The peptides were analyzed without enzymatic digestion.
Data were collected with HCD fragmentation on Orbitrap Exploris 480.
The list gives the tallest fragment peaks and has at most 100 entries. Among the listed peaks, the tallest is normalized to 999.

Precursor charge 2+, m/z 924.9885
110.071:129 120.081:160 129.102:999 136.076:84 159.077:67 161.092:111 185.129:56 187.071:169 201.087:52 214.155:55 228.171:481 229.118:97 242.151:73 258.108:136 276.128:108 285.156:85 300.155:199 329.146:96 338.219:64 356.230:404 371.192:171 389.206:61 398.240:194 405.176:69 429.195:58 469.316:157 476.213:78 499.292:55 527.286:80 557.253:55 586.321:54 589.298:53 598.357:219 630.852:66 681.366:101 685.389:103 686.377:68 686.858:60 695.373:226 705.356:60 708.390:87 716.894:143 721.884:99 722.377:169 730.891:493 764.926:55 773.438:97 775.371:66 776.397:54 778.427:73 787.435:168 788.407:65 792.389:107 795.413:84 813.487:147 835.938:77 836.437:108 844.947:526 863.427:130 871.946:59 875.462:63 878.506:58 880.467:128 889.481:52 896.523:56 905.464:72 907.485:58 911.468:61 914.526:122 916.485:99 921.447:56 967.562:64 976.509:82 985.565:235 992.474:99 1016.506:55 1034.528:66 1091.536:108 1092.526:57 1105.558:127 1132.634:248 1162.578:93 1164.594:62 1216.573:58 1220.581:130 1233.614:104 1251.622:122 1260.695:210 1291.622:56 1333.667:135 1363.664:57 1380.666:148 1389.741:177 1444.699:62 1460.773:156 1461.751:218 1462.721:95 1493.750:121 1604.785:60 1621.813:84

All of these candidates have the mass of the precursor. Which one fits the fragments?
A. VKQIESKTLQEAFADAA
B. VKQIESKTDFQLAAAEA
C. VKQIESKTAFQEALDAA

C

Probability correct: 0.99
Peak assignments: b15++ = 844.947; b13++ = 730.891; b2 = 228.171; b3 = 356.230; b10 = 1132.634; b9 = 985.565; b12++ = 695.373; b5 = 598.357; b11 = 1260.695; internal ALD = 300.155; b12 = 1389.741; y4-H2O = 371.192; internal DA = 187.071; b13-NH3++ = 722.377; b14++ = 787.435; immonium F = 120.081; b4 = 469.316; b13 = 1460.773; y13 = 1380.666; b7 = 813.487; y3-H2O = 258.108; b16++ = 880.467; y12 = 1251.622; b8 = 914.526; y14 = 1493.750; y2 = 161.092; b15-NH3++ = 836.437; y12-H2O = 1233.614; b6 = 685.389; parent-NH3++ = 916.485; b13-H2O++ = 721.884; internal LD = 229.118; internal QEA = 329.146; y15 = 1621.813; internal AFQE = 476.213; b15-H2O++ = 835.938; internal QI = 242.151; b14-H2O++ = 778.427; internal FQE = 405.176; internal DA-CO = 159.077; b11++ = 630.852; b3-H2O = 338.219; b9-H2O = 967.562; y16++ = 875.462; y11 = 1164.594; y4 = 389.206; b12-NH3++ = 686.858; y15-NH3 = 1604.785; b16-NH3++ = 871.946; internal EALD = 429.195; internal AL = 185.129; b8-H2O = 896.523; internal QI-CO = 214.155; internal KQIE = 499.292; internal EA = 201.087